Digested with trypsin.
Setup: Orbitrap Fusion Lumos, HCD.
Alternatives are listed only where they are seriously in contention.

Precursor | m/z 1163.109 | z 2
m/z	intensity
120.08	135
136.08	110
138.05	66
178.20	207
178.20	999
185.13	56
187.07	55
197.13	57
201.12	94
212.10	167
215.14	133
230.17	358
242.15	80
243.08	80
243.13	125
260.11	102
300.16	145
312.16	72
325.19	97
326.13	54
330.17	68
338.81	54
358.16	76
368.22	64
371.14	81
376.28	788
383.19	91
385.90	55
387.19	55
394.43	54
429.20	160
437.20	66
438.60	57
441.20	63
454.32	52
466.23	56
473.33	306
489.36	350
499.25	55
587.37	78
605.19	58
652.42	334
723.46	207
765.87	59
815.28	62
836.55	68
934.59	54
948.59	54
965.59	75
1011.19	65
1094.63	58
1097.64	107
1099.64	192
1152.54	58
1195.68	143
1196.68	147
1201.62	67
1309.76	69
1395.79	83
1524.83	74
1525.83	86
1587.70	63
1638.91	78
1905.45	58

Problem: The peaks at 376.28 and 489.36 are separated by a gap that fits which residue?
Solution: The gap amounts to 113.08; the matching residue is leucine or isoleucine (L/I) at residue mass 113.08.

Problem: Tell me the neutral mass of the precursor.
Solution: Subtract 1.00728 from the m/z and multiply the result by 2: 2324.203 Da.

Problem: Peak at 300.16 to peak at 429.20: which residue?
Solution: Difference 129.04, in line with glutamate (E) (residue mass 129.04).

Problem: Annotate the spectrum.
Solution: immonium Y at 136.08 | b2 at 187.07 | cleaved tag at 230.17 | b3 at 300.16 | internal IES-H2O at 312.16 | internal IES at 330.17 | internal DLE at 358.16 | y1 at 376.28 | b4 at 429.20 | y2 at 489.36 | y3 at 652.42 | y4 at 723.46 | y5 at 836.55 | y6 at 965.59 | y7 at 1094.63 | y8 at 1195.68 | y8 M+1 at 1196.68 | y10 at 1395.79 | y11 at 1524.83 | y11 M+1 at 1525.83

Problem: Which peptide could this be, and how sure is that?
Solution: ADLEMQIESLTEELAYLK(tmt)
Assignment confidence: secure

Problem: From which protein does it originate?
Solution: Keratin, type I cytoskeletal 10 (KRT10, P13645, Homo sapiens), residues 267 to 284.

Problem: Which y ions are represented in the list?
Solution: y1, y2, y3, y4, y5, y6, y7, y8, y10 and y11.

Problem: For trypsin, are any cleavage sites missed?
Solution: The peptide contains none.

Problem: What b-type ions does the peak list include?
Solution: b2, b3 and b4.